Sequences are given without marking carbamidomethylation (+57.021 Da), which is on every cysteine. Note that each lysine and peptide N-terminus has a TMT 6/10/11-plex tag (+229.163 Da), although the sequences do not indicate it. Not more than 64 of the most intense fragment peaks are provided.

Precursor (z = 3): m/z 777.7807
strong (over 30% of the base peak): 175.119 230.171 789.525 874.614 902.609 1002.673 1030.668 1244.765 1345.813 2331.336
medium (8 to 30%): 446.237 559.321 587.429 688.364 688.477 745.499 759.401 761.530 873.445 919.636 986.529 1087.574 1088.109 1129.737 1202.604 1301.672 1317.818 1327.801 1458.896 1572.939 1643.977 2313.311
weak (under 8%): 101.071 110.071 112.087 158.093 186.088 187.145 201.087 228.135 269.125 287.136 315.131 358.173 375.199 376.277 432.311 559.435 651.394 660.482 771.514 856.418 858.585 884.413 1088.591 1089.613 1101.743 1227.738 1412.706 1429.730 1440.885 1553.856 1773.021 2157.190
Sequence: KTTLQVDTLNAELAAER
P(correct): 99%
Modified residues: only the fixed ones; Matched intensity: 88%; Backbone bonds with an ion: 15 of 16; Species: Homo sapiens; Observed mass: 2330.320 Da
What each peak is:
- 175.119: y1 +R
- 375.199: y3 +AE
- 446.237: y4 +A
- 559.321: y5 +L
- 688.364: y6 +E
- 759.401: y7 +A
- 873.445: y8 +N
- 986.529: y9 +L
- 1087.574: y10 +T
- 1202.604: y11 +D
- 1301.672: y12 +V
- 1429.730: y13 +Q
- 587.429: b1 +K
- 688.477: b2 +T
- 789.525: b3 +T
- 902.609: b4 +L
- 1030.668: b5 +Q
- 1129.737: b6 +V
- 1244.765: b7 +D
- 1345.813: b8 +T
- 1458.896: b9 +L
- 1572.939: b10 +N
- 1643.977: b11 +A
- 1773.021: b12 +E
- 158.093: y1-NH3
- 287.136: y2-NH3
- 358.173: y3-NH3
- 856.418: y8-NH3
- 1412.706: y13-NH3
- 771.514: b3-H2O
- 1227.738: b7-NH3
- 1327.801: b8-H2O
- 1440.885: b9-H2O
- 559.435: a1
- 660.482: a2
- 761.530: a3
- 874.614: a4
- 1002.673: a5
- 1101.743: a6
- 1317.818: a8
- 2331.336: precursor
- 186.088: int NA
- 201.087: int AE
- 228.135: int QV
- 315.131: int NAE
- 101.071: immonium Q
- 112.087: immonium R-NH3
- 230.171: tag ion

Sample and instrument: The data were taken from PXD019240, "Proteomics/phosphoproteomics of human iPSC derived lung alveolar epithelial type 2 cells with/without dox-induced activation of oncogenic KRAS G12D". Species: Homo sapiens. Sample details: strain: iPSC line with NKX2-1 GFP and SFTPC tdTomato reporters; material: iPSC-derived alveolar epithelial type 2 cells; genotype: doxycycline-inducible KRAS G12D in AAVS1; extract: whole proteome; tmt mix: doxycycline vs vehicle. The protease used was trypsin. Run on Q Exactive HF-X. Processing: isotope clusters collapsed and converted to charge 1; other peaks left as measured.